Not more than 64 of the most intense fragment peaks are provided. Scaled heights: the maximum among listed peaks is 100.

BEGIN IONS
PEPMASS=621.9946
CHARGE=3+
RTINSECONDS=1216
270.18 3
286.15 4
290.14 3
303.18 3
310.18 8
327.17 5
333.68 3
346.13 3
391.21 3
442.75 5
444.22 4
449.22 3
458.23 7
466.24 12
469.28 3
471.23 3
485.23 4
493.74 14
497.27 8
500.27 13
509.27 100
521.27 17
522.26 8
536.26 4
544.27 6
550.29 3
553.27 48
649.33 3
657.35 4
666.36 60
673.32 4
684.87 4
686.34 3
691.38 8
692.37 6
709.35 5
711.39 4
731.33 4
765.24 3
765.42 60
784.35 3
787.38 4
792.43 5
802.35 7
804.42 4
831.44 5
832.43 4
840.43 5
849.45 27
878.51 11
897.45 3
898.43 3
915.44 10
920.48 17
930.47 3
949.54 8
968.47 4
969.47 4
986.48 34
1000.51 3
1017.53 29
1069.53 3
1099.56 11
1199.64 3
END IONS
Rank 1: AIEEKDTQAIVLSYQR [probable]
PTMs: none
Monoisotopic mass: 1862.9738 Da
Backbone bonds with an ion: 11 of 15
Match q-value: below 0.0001
Protein's organism: Myxococcus xanthus
Observed mass: 1862.962 Da
Order taken from the database: A1-I2, K5-D6, Q15-R16
Fragment ions: 303.18 [y(2)], 466.24 [y(3)], 553.27 [y(4)], 666.36 [y(5)], 333.68 [y(5)(2+)], 765.42 [y(6)], 878.51 [y(7)], 949.54 [y(8)], 711.39 [y(12)(2+)], 840.43 [y(14)(2+)], 686.34 [b(6)], 787.38 [b(7)], 915.44 [b(8)], 458.23 [b(8)(2+)], 986.48 [b(9)], 493.74 [b(9)(2+)], 1099.56 [b(10)], 550.29 [b(10)(2+)], 286.15 [y(2)-NH3], 449.22 [y(3)-NH3], 649.33 [y(5)-NH3], 968.47 [b(9)-H2O], 485.23 [b(9)-NH3(2+)], 969.47 [b(9)-H2O iso1]
Probable second peptide in the scan: LIPAGTGLPNYK, 2+, precursor 622.35. Ions: 310.18 [y(2)], 521.27 [y(4)], 691.38 [y(6)], 792.43 [y(7)], 849.45 [y(8)], 920.48 [y(9)], 1017.53 [y(10)]

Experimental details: Biological source: Myxococcus xanthus. Sample details: material: cells; treatment: biotin 100 µM and cephalexin 35 µg/ml; time: 4 h; medium: 1% CTT liquid medium; extract: streptavidin enrichment of biotinylated proteins, on-bead tryptic digest. Protein cleavage by trypsin. The instrument was Orbitrap Exploris 480, and the fragmentation method was HCD.